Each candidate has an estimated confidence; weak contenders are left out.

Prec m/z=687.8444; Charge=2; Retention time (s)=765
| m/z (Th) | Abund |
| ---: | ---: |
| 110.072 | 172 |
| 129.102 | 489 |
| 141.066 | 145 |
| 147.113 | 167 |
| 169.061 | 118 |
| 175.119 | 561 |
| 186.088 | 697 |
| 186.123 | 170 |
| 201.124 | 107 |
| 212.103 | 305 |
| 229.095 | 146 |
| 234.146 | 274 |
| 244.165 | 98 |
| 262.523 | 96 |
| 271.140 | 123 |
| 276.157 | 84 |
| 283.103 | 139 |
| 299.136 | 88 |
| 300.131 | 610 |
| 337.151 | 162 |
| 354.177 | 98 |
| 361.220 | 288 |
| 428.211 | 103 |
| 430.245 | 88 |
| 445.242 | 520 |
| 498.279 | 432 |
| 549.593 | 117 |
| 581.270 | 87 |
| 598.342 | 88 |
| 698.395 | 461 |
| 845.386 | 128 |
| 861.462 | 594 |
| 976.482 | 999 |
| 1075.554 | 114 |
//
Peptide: ANNVDYTVHSVR (almost certain, 99%)
Chemical formula: C58H91N19O20 | Calculated monoisotopic mass: 1373.6688 Da | Error: +4.0 ppm | Matched intensity: 61% | Protein: Tripeptidyl-peptidase 2 (Tpp2, Q64514) | Precursor neutral mass: 1373.674 Da | Order not fixed by the main ion series: A1-N2, T7-V8, S10-V11
Peak assignments: y1 = 175.12 | y3 = 361.22 | y4 = 498.28 | y6 = 698.40 | y7 = 861.46 | y8 = 976.48 | y9 = 1075.55 | b2 = 186.09 | b3 = 300.13 | b2-NH3 = 169.06 | b3-NH3 = 283.10 | int. TV = 201.12 | int. NN = 229.10 | imm. H = 110.07

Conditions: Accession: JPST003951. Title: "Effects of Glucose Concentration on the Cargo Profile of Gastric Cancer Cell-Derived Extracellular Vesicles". Sample species: Mus musculus. Recorded for this sample: strain: GAN-KP gastric cancer cells; material: extracellular vesicles from conditioned medium. Peptides were generated by digestion with trypsin. These spectra were measured on Q Exactive.